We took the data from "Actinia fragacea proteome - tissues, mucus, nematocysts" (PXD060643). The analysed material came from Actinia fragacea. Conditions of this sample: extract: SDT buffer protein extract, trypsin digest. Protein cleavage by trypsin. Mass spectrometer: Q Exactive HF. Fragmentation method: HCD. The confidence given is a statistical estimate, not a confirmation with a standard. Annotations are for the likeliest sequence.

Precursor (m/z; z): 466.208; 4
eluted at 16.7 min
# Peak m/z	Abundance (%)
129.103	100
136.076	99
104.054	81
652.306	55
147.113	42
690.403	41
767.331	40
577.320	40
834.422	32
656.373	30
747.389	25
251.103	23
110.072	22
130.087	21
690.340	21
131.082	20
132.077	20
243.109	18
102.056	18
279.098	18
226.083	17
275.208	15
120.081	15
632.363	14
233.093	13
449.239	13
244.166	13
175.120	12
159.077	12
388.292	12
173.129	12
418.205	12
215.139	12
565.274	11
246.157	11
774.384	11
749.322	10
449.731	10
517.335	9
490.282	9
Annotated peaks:
| m/z | ion |
|---|---|
| 147.11 | y1 |
| 275.21 | y2 |
| 388.29 | y3 |
| 517.34 | y4 |
| 632.36 | y5 |
| 747.39 | y6 |
| 834.42 | y7 |
| 129.10 | y1-H2O |
| 130.09 | y1-NH3 |
| 102.06 | E immonium |
| 104.05 | M immonium |
| 110.07 | H immonium |
Top candidate: MNEC[Carbamidomethyl]HENLSDDELKK, probability 99%
Mods: carbamidomethylation on C4
Formula: C74H120N22O30S2
Calculated mass: 1860.7982 Da
Share of listed intensity explained: 39%
Bond coverage: 7 of 14
Protein: Calmodulin-like isoform X1 (LOC116309065, A0A6P8J5S5)